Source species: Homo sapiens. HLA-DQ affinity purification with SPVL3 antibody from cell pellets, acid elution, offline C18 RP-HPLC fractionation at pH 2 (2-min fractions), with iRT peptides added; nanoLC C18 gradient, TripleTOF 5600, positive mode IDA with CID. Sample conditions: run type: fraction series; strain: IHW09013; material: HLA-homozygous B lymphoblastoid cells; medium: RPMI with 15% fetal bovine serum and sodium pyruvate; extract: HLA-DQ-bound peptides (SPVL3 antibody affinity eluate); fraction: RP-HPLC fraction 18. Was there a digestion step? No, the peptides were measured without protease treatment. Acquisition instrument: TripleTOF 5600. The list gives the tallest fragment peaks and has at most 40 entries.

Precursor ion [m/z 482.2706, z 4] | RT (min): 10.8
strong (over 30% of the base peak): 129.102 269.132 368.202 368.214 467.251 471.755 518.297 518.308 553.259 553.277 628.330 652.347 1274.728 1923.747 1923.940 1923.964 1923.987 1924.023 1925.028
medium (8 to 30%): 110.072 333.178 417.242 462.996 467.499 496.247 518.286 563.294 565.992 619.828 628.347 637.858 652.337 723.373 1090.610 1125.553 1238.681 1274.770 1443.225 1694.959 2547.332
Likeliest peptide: KTPDKVNHAVLAVGYGEK
Assignment confidence: probable
Formula: C86H140N24O26
Calculated mass: 1925.0371 Da
Cleavages seen: 6 of 17
Precursor neutral mass: 1925.053 Da
Order taken from the database: K1-V10, G16-K18
Assignments: imm(H) 110.072; y1-H2O 129.102; y3 333.178; y4 496.247; y5 553.259; b12++ 637.858; y6 652.337; y7 723.373; b10 1090.610; b12 1274.728